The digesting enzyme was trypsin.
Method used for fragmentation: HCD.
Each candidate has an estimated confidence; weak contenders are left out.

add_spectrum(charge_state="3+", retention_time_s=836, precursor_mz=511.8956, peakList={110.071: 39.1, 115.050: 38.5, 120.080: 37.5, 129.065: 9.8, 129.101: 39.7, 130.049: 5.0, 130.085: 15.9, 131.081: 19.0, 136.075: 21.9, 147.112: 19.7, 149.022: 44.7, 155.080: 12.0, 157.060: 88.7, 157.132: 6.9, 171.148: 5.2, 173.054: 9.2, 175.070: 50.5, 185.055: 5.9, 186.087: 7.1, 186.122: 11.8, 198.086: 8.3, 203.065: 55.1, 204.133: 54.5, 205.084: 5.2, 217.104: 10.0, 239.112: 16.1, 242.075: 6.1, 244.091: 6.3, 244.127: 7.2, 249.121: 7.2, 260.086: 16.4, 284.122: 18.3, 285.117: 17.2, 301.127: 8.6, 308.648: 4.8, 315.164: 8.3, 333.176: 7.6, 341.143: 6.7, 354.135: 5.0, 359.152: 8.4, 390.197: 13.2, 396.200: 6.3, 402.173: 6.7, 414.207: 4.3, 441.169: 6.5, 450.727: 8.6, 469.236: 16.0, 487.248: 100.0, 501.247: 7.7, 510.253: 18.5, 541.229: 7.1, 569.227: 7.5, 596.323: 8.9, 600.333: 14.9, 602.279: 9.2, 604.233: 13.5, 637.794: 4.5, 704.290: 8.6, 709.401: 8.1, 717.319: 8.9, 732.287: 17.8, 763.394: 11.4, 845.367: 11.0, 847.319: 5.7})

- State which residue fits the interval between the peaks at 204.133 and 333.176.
  Here the gap is 129.043, a match for glutamate (E) with its residue mass of 129.043.

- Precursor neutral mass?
  Applying (m/z − 1.00728) × 3 yields 1532.665 Da.

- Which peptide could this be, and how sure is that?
  SDGASDTHYIPGEGK
ID confidence: high
Alternatives: none

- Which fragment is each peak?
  {"immonium H": 110.071, "int(GA)": 129.065, "y1-H2O": 129.101, "y1-NH3": 130.085, "immonium Y": 136.075, "y1": 147.112, "int(PG)": 155.080, "int(DG)": 173.054, "a2": 175.070, "b2-H2O": 185.055, "y2-H2O": 186.122, "b2": 203.065, "y2": 204.133, "int(TH)": 239.112, "b3-H2O": 242.075, "int(DGA)": 244.091, "y5++": 244.127, "b3": 260.086, "int(PGE)": 284.122, "int(HY)": 301.127, "y3-H2O": 315.164, "y3": 333.176, "int(PGEG)": 341.143, "y4": 390.197, "int(THY)": 402.173, "int(SDTH)": 441.169, "y8++": 450.727, "y5-H2O": 469.236, "y5": 487.248, "y9++": 501.247, "y6": 600.333, "y11++": 602.279, "y12++": 637.794, "y7": 763.394}

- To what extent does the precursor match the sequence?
  Theoretical m/z = 511.8987, thus error = -6.1 ppm.

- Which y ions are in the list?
  y1, y2, y3, y4, y5, y6, y7, y8, y9, y11 and y12.